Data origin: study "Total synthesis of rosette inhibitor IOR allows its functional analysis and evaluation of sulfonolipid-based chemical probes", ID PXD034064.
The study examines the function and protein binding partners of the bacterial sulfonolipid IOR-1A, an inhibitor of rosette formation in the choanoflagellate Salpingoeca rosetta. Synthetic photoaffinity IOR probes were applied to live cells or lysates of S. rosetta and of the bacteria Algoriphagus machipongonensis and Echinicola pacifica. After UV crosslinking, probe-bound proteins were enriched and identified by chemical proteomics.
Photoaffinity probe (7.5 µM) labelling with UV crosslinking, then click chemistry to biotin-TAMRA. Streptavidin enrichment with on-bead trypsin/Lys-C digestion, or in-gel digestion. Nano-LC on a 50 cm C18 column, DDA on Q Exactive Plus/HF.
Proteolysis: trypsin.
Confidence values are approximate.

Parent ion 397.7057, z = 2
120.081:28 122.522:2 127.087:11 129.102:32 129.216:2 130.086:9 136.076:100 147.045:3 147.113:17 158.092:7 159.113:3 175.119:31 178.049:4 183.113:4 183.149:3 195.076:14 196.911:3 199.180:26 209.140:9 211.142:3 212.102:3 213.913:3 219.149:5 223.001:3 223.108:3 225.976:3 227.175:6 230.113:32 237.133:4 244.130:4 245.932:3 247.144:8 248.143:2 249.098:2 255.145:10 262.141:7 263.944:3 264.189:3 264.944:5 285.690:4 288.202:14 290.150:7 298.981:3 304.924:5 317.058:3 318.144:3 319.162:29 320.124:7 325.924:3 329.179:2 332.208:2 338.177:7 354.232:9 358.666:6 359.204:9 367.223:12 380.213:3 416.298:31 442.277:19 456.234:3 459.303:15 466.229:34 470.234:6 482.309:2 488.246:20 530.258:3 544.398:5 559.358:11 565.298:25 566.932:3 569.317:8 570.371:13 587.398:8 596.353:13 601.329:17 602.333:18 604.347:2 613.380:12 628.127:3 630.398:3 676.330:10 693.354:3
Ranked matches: {"TQVFGDK": "high"}
Mods: none
Mass error: -0.2 ppm
Bond coverage: 6 of 6
From protein: ubiquitinyl hydrolase 1 (PTSG_09392, F2UMH7)
Organism: Salpingoeca rosetta
Precursor neutral mass: 793.397 Da
Residues the ladder does not order: none
Assignments: 120.081 = imm. F; 129.102 = y1-H2O; 130.086 = y1-NH3; 147.113 = y1; 212.102 = b2-H2O; 230.113 = b2; 244.130 = y2-H2O; 262.141 = y2; 319.162 = y3; 320.124 = internal FGD; 329.179 = b3; 338.177 = y6-H2O^2; 466.229 = y4; 565.298 = y5; 676.330 = y6-NH3; 693.354 = y6